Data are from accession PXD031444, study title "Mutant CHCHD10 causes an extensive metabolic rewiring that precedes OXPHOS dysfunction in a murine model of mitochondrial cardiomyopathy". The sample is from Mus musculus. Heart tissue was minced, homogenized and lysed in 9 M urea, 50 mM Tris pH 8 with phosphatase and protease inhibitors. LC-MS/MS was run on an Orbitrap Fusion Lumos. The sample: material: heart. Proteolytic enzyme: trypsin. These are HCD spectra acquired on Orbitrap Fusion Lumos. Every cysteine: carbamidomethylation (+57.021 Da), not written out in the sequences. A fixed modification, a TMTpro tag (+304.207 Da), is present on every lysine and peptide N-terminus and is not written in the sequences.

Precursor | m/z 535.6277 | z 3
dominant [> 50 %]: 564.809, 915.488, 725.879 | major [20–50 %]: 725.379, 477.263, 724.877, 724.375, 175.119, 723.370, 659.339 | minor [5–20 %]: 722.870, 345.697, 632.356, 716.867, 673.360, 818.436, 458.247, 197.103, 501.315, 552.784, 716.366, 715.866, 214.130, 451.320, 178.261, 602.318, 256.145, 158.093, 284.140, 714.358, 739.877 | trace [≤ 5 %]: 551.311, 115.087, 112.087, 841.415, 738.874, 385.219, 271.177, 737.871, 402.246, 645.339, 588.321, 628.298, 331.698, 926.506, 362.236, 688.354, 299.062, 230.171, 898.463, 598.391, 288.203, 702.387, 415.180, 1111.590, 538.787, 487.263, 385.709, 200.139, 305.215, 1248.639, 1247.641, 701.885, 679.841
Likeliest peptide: GDGRPWMVNIR
Reliability: 0.99
Modifications: only the fixed ones; Precursor mass error: +2.2 ppm; Share of listed intensity explained: 54%; Backbone bonds with an ion: 9 of 10; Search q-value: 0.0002; Protein match: Complex I intermediate-associated protein 30, mitochondrial (Ndufaf1, Q9CWX2); Location: 215-225; Measured neutral mass: 1603.861 Da
Peak annotations: imm R-NH3 = 112.087; y1-NH3 = 158.093; y1 = 175.119; int. GR = 214.130; int. PW-CO = 256.145; y2-NH3 = 271.177; int. PW = 284.140; y2 = 288.203; intact tag = 305.215; b4(2+) = 345.697; b1 = 362.236; y3-NH3 = 385.219; b5-NH3(2+) = 385.709; y3 = 402.246; int. PWM = 415.180; y7(2+) = 458.247; b2 = 477.263; b6(2+) = 487.263; y4 = 501.315; b7(2+) = 552.784; y9(2+) = 564.809; b8(2+) = 602.318; y5 = 632.356; b9(2+) = 659.339; b4-NH3 = 673.360; y6 = 818.436; y7-NH3 = 898.463; y7 = 915.488; y9-NH3 = 1111.590